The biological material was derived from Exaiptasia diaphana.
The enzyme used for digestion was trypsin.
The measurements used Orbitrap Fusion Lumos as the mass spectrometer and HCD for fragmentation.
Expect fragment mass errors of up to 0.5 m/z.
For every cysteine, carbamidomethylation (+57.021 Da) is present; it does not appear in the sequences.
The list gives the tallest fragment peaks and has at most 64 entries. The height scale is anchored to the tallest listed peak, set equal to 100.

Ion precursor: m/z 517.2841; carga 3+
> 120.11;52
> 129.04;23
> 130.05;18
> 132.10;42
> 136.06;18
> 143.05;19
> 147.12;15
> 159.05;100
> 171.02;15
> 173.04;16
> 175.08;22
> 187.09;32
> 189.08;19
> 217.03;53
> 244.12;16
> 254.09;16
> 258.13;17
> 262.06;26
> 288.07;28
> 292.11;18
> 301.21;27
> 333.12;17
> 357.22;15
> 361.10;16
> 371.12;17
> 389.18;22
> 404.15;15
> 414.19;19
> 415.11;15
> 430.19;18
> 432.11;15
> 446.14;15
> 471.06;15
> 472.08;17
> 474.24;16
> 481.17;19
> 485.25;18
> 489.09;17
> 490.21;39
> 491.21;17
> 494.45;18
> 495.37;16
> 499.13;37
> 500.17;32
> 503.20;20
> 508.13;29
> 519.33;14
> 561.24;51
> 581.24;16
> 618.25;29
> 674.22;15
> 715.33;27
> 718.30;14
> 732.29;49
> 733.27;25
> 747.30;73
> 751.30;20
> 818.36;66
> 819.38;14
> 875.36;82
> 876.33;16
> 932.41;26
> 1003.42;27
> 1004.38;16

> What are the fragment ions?
y1 175.08; y3 389.18; y4 490.21; y6 732.29; y9 1003.42; b2 187.09; b3 244.12; b9 818.36; b12++ 581.24; y2-H2O 258.13; y3-H2O 371.12; y6-NH3 715.33; a2 159.05; y5 or b7 618.25; y8 or b10 932.41; immonium F 120.11; y4 13C 491.21; y6 13C 733.27; b9 13C 819.38; y9 13C 1004.38

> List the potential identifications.
SVGGFVASLNQTLTR
Posterior probability: 0.99
Lower-ranked matches: none in contention

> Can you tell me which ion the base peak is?
Identity of m/z 159.05: a2 - the first 2 residues (SV), charge 1+, minus CO.

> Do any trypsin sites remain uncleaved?
Count: 0.

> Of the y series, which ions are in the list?
y1, y3, y4, y6 and y9.

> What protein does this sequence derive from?
Piwi-like protein 1 (A0A913WYK3), residues 648 to 662.